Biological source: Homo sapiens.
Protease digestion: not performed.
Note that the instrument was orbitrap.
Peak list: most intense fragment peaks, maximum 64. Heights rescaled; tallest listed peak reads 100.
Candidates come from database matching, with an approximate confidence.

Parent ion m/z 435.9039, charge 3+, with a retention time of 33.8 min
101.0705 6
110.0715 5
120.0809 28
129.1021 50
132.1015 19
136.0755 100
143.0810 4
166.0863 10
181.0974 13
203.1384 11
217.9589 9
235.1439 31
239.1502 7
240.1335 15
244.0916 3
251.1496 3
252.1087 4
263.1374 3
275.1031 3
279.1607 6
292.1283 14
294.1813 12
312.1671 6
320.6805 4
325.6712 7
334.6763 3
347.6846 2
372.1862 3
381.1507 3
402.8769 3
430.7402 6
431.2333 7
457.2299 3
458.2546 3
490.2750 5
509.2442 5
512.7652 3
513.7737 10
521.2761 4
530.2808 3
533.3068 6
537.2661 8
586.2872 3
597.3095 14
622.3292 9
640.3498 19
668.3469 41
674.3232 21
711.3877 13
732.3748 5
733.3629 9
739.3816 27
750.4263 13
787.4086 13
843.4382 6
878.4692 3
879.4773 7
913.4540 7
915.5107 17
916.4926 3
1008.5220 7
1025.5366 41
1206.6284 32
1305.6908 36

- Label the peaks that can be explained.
  166.0863 (y1); 294.1813 (y2); 537.2661 (y4); 674.3232 (y5); 787.4086 (y6); 915.5107 (y7); 458.2546 (y7++); 1206.6284 (y9); 402.8769 (y9+++); 263.1374 (b2); 513.7737 (y8-NH3++); 235.1439 (a2); 1305.6908 (parent); 244.0916 (internal NE); 251.1496 (internal IH); 252.1087 (internal HN); 292.1283 (internal YQ); 372.1862 (internal NEK); 381.1507 (internal HNE); 509.2442 (internal HNEK); 533.3068 (internal YQKI); 101.0705 (imm Q); 110.0715 (imm H); 120.0809 (imm F); 136.0755 (imm Y)

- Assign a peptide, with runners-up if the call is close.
  VYQKIHNEKF
Estimated confidence: 0.99